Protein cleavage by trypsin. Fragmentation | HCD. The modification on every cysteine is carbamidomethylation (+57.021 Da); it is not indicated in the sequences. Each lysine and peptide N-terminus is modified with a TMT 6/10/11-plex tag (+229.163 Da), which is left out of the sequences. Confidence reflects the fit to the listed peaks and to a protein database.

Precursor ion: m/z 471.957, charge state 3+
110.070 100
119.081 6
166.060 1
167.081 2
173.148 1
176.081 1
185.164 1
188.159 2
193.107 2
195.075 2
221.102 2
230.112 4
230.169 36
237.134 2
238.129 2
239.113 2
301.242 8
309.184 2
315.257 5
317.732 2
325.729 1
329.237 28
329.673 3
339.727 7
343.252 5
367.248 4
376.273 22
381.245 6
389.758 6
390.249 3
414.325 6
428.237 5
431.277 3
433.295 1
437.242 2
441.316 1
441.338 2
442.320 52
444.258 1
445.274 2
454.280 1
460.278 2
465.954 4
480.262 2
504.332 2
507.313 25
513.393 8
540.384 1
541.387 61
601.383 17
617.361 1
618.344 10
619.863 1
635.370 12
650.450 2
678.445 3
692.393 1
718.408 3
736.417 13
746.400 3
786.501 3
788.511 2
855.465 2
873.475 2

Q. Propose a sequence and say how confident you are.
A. VIVHTQMK [confident, 99%]

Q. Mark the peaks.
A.
110.070	imm(H)
541.387	b3
442.320	b2
230.169	cleaved tag
329.237	b1
507.313	y2
376.273	y1
736.417	y4
635.370	y3
618.344	y3-NH3
301.242	a1
513.393	a3
339.727	b4(2+)
381.245	b5-H2O(2+)
414.325	a2
428.237	y5-H2O(2+)
465.954	precursor-H2O(3+)
230.112	internal TQ
718.408	y4-H2O
390.249	b5(2+)
678.445	b4
239.113	internal HT
237.134	internal VH
873.475	y5
855.465	y5-H2O
650.450	a4
445.274	b6-H2O(2+)
437.242	y5(2+)
221.102	internal HT-H2O
617.361	y3-H2O
454.280	b6(2+)

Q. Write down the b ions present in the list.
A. b1, b2, b3, b4, b5 and b6.